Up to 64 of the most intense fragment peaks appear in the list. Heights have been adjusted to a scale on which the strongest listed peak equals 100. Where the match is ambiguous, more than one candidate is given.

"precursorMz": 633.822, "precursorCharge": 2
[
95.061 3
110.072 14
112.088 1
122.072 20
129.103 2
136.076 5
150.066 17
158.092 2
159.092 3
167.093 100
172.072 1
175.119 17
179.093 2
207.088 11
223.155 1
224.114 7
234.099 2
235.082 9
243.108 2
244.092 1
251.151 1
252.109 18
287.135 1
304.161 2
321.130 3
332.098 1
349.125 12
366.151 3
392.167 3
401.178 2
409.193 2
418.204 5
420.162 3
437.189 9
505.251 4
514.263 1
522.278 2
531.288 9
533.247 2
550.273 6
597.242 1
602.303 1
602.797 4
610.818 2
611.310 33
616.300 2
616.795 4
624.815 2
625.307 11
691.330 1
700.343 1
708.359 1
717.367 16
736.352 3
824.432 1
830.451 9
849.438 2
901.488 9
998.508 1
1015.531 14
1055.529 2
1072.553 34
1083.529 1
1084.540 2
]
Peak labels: 175.12: y1+ +R; 304.16: y2+ +E; 418.20: y3+ +N; 531.29: y4+ +L; 717.37: y5+ +W; 830.45: y6+ +L; 901.49: y7+ +A; 1015.53: y8+ +N; 1072.55: y9+ +G; 252.11: b2+ +H(+57.02)G; 366.15: b3+ +N; 437.19: b4+ +A; 550.27: b5+ +L; 736.35: b6+ +W; 849.44: b7+ +L; 158.09: y1-NH3+; 287.14: y2-NH3+; 401.18: y3-NH3+; 514.26: y4-NH3+; 700.34: y5-NH3+; 998.51: y8-NH3+; 1055.53: y9-NH3+; 234.10: b2-H2O+; 349.13: b3-NH3+; 420.16: b4-NH3+; 533.25: b5-NH3+; 167.09: a1+; 224.11: a2+; 409.19: a4+; 522.28: a5+; 708.36: a6+; 624.82: parent-H2O++; 625.31: parent-NH3++; 172.07: GN internal; 243.11: GNA internal; 244.09: NE internal; 110.07: imm H; 112.09: imm R-NH3; 159.09: imm W
Best hit: H(+57.02)GNALWLNER [55%] or (+57.02)-HGNALWLNER [35%]
Positional isomers that this scan does not fully resolve.
Organism: Homo sapiens

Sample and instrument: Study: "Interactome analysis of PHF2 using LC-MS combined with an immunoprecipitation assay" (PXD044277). The analysed material came from Homo sapiens. Experimental condition: strain: HepG2; material: cells; genotype: overexpression of Flag/SBP-tagged PHF2; extract: streptavidin affinity pull-down; treatment: bait: Flag/SBP-PHF2. Protease used: trypsin. Which instrument and fragmentation? Q Exactive and HCD.